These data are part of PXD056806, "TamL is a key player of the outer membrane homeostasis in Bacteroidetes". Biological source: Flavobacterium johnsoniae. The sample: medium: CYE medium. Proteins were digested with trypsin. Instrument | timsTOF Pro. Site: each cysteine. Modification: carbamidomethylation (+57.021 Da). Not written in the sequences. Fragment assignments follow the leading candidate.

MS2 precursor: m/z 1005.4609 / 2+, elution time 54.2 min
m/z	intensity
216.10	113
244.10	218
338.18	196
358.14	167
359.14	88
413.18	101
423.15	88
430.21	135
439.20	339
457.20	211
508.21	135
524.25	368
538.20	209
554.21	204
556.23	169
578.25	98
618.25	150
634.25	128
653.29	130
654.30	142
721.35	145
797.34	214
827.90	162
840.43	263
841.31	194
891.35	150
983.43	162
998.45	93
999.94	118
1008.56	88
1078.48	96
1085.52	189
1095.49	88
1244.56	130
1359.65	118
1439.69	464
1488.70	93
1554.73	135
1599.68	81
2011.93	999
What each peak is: a2+ at 216.10 | b2+ at 244.10 | y2+ at 338.18 | b3+ at 358.14 | b4-H2O+ at 439.20 | b4+ at 457.20 | y4+ at 524.25 | b5-NH3+ at 554.21 | y5+ at 653.29 | b7+ at 797.34 | b10-NH3+ at 1078.48 | y9+ at 1085.52 | b10+ at 1095.49 | y12+ at 1439.69
Best candidate: ENNVNPEQGLYVEADYR
Confidence: secure
PTMs: none
Elemental formula: C86H128N24O32
Explained intensity: 41%
Backbone bonds with an ion: 10 of 16
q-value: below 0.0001
Measured neutral mass: 2008.907 Da